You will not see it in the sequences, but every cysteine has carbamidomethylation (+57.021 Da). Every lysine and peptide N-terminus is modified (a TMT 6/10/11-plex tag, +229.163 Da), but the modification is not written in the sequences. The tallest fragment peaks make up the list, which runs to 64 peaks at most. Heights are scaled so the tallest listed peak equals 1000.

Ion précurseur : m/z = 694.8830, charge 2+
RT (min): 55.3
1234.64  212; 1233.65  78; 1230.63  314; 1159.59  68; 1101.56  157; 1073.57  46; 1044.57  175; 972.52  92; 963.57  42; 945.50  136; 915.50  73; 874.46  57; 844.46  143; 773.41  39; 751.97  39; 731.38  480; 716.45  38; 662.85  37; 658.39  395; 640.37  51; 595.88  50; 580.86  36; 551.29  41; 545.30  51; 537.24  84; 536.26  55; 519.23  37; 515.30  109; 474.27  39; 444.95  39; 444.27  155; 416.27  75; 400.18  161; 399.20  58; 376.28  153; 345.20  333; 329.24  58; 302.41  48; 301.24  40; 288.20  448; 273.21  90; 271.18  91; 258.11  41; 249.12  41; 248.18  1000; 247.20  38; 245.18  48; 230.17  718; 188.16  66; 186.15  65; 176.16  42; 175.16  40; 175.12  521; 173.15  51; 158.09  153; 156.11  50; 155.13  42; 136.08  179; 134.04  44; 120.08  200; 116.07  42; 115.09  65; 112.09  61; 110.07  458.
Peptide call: DVATDLAGEIR
Confidence: 99%
Modified residues: only the fixed ones
Elemental formula: C56[13C]4H102N15[15N]O21
Calculated mass: 1387.7510 Da
Matched intensity: 52%
Backbone bonds with an ion: 10 of 10
Fragment ions: 112.09: imm R-NH3, 158.09: y1-NH3, 175.12: y1, 230.17: intact tag, 258.11: int(AGE), 271.18: y2-NH3, 288.20: y2, 345.20: b1, 416.27: a2, 444.27: b2, 474.27: y4, 515.30: b3, 545.30: y5, 658.39: y6, 731.38: b5, 773.41: y7, 844.46: b6, 874.46: y8, 915.50: b7, 945.50: y9, 972.52: b8, 1044.57: y10, 1073.57: a9, 1101.56: b9

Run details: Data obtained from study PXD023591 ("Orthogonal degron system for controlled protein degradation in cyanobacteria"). organism=Synechococcus elongatus PCC 7942 = FACHB-805. Sample details: strain: PCC 7942; method: TMT labelling, nanoLC-MS/MS Q Exactive HF-X, HCD DDA; mixed conditions: uninduced, 2 h induced, 4 h induced degron system (3 replicates each). The proteins were cleaved with trypsin.